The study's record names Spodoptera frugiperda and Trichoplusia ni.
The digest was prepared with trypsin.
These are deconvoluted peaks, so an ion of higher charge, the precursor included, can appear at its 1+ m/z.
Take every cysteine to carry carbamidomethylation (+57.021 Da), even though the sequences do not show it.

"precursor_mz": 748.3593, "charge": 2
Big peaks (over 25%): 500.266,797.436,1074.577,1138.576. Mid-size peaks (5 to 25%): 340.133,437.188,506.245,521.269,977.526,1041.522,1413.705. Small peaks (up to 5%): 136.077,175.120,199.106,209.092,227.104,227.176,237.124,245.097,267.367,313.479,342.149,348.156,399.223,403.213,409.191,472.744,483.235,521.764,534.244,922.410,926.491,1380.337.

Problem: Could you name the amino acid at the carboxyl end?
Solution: Arginine, i.e. R.

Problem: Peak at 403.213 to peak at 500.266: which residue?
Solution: The observed gap, 97.053, agrees with the residue mass of proline (P), 97.053.

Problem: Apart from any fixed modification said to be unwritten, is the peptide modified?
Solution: Modified: yes (oxidation on M6).

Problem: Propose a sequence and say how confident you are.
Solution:
* EPMPPM(ox)PSLPPMR: 0.99

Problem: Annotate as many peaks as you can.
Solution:
mz,ion
175.120,y1+
199.106,a2+
209.092,b2-H2O+
227.104,b2+
245.097,int. PM(ox)
340.133,b3-H2O+
342.149,int. PPM(ox)
399.223,y7++
403.213,y3+
437.188,b4-H2O+
472.744,y8++
483.235,y4-NH3+
500.266,y4+
521.269,y9++
534.244,b5-H2O+
797.436,y7+
977.526,y9-CH4SO+
1041.522,y9+
1074.577,y10-CH4SO+
1138.576,y10+